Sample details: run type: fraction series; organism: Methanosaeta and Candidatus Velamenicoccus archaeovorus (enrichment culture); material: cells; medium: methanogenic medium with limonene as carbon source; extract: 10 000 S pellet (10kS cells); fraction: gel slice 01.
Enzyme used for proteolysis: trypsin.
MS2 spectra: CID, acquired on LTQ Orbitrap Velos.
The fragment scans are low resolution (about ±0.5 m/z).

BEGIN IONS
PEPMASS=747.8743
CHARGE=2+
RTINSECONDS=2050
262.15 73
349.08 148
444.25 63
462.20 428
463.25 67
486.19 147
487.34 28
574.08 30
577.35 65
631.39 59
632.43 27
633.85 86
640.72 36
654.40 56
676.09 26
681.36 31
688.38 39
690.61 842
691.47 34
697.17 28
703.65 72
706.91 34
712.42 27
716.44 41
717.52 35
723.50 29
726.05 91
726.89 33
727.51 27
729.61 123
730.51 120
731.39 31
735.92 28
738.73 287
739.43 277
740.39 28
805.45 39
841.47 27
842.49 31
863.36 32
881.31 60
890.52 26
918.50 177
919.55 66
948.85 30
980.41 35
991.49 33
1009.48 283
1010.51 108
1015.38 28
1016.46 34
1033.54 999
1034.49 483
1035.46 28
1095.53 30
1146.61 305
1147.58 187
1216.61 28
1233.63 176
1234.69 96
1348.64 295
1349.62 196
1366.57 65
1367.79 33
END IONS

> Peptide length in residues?
Residue count: 13.

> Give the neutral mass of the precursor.
1493.734 Da. Working: subtract the proton mass 1.00728 from the m/z, then multiply by 2.

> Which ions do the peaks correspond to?
* 262.15 = y2
* 349.08 = y3
* 462.20 = y4
* 577.35 = y5
* 841.47 = y7
* 1009.48 = y9
* 633.85 = y11 2+
* 690.61 = y12 2+
* 486.19 = b4
* 654.40 = b6
* 918.50 = b8
* 1033.54 = b9
* 1146.61 = b10
* 1233.63 = b11
* 1348.64 = b12
* 444.25 = y4-H2O
* 991.49 = y9-H2O
* 1016.46 = b9-NH3
* 1216.61 = b11-NH3
* 727.51 = a7
* 890.52 = a8
* 738.73 = p-H2O 2+
* 463.25 = y4 iso1
* 487.34 = b4 iso1
* 919.55 = b8 iso1
* 1010.51 = y9 iso1
* 1034.49 = b9 iso1
* 1234.69 = b11 iso1
* 1349.62 = b12 iso1

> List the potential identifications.
DITRPATYDISDK, probability 0.99

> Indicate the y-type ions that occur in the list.
y2, y3, y4, y5, y7, y9, y11 and y12.

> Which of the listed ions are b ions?
b4, b6, b8, b9, b10, b11 and b12.

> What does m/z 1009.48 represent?
m/z 1009.48 is identified as y9, representing the last 9 residues (PATYDISDK), charge 1+.